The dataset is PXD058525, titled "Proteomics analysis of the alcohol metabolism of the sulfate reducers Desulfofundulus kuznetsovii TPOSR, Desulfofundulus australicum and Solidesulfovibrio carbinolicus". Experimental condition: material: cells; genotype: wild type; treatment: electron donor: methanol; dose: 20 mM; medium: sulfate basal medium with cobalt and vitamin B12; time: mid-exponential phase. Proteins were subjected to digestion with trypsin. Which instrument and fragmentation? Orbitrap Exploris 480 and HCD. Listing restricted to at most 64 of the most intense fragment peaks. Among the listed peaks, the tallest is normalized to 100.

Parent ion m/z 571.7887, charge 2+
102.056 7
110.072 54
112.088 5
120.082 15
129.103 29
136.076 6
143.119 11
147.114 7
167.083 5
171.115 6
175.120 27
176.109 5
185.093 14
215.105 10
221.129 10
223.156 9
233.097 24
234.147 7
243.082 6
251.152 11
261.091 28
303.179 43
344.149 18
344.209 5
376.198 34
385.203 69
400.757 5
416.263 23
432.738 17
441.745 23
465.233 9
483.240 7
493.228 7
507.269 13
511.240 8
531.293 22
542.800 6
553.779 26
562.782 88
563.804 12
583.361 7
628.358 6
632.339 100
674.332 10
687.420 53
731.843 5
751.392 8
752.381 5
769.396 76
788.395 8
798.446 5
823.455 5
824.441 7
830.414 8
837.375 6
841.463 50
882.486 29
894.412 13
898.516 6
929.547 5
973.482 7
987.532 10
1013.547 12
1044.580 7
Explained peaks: a1 102.056, imm H 110.072, imm R-17 112.088, y1 175.120, internal LH-28 223.156, a2 233.097, b2-18 243.082, internal LH 251.152, b2 261.091, y6-18(2+) 376.198, y6(2+) 385.203, y3 416.263, y7-18(2+) 432.738, y7(2+) 441.745, a4 483.240, b4-18 493.228, y8(2+) 507.269, b4 511.240, y4 531.293, precursor-18(2+) 562.782, y5 632.339, y6-18 751.392, y6-17 752.381, y6 769.396, y7 882.486
Candidate: EMLHTDQLR (secure)
Modified residues: none
Calculated monoisotopic mass: 1141.5550 Da
Precursor mass error: +6.9 ppm
Backbone bonds with an ion: 7 of 8
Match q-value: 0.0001
Source protein: UDP-N-acetylmuramoylalanine--D-glutamate ligase (murD, A0A4P6HJN9)
Order not shown by the fragments: Q7-L8